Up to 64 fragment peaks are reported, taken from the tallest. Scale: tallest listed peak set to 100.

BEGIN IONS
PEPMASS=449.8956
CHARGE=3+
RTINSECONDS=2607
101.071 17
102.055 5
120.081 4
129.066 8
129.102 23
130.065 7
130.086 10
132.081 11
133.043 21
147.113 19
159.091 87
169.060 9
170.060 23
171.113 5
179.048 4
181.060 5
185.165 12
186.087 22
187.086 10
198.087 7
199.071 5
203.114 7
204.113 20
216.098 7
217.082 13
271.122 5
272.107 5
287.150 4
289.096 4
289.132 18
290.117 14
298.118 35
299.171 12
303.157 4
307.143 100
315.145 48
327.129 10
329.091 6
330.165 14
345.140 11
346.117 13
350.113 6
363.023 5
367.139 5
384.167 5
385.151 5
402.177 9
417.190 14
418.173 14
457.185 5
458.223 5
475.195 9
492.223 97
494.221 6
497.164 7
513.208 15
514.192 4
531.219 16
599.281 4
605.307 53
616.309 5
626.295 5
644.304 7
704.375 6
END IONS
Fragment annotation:
y1 +K	147.113
y2 +C(+57.02)	307.143
y4 +GQ	492.223
y5 +I	605.307
y5²⁺	303.157
y6 +V	704.375
b2 +WQ	315.145
b3 +S	402.177
b4 +E	531.219
b5 +I	644.304
y1-H2O	129.102
y1-NH3	130.086
y2-H2O	289.132
y2-NH3	290.117
y3-H2O	417.190
y3-NH3	418.173
y4-NH3	475.195
b2-NH3	298.118
b3-H2O	384.167
b3-NH3	385.151
b4-H2O	513.208
b4-NH3	514.192
b5-H2O	626.295
a2	287.150
a5	616.309
int(IG)	171.113
int(GQ)	186.087
int(QS-H2O)	198.087
int(SE-H2O)	199.071
int(QS)	216.098
int(SE)	217.082
int(QC(+57.02))	289.096
int(IGQ)	299.171
int(QSE-H2O)	327.129
int(SEI)	330.165
int(QSE)	345.140
int(GQC(+57.02))	346.117
int(QSEI)	458.223
imm Q	101.071
imm E	102.055
imm C(cam)	133.043
imm W	159.091
Ranking:
1. WQSEIVIGQC(+57.02)K (confidence 0.99)
Modifications: carbamidomethylation on C10
Formula: C59H94N16O18S
Intensity explained: 82%
Residues the ladder does not order: W1-Q2, G8-Q9

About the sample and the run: Organism(s): Mus musculus. The sample: strain: CD1; material: plasma; extract: heparin-bound fraction; health: normal pancreas. Digestion protease: trypsin. The mass spectrometer used for acquisition was Q Exactive.